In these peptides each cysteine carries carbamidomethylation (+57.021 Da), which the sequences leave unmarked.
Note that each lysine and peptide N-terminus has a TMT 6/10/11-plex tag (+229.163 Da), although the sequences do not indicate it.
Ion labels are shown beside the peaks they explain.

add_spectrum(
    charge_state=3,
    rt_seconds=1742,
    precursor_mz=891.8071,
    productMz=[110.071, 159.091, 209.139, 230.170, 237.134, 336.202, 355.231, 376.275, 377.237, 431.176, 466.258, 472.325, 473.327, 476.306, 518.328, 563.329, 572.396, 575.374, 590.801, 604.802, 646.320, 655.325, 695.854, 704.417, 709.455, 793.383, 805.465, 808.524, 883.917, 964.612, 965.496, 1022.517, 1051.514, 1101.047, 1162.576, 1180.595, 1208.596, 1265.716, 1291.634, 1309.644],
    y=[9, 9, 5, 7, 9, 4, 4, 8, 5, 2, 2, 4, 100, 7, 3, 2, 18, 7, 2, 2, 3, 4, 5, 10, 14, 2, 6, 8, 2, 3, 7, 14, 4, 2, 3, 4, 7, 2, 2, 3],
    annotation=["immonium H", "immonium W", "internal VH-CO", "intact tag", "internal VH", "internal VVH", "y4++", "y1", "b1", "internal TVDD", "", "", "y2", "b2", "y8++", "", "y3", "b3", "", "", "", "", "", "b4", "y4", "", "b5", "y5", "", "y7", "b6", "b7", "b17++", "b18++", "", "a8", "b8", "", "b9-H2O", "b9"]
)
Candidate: FVVETCGWTVDDAGVVHVPK, 0.99
Modifications: only the fixed ones; Molecular formula: C116[13C]8H191N27[15N]2O34S; Calculated mass: 2672.4038 Da; Precursor error: -1.6 ppm; Share of listed intensity explained: 90%; Source protein: Eukaryotic translation initiation factor 3 subunit K (CTHT_0019100, G0S2Z7); Organism: Chaetomium thermophilum; Measured neutral mass: 2672.399 Da; Order not shown by the fragments: V10-D12, G14-V15

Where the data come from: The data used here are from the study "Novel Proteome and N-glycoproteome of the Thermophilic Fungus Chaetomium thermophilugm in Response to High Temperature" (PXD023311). Biological source: Thermochaetoides thermophila. The sample: strain: CGMCC 3.17990; material: mycelium; medium: CCM medium; time: 3 days growth; temperature: 30, 50 and 55 °C mixed in one TMT set; fraction: 4. The digest was prepared with trypsin. The spectra come from Q Exactive Plus, and fragmentation was by HCD.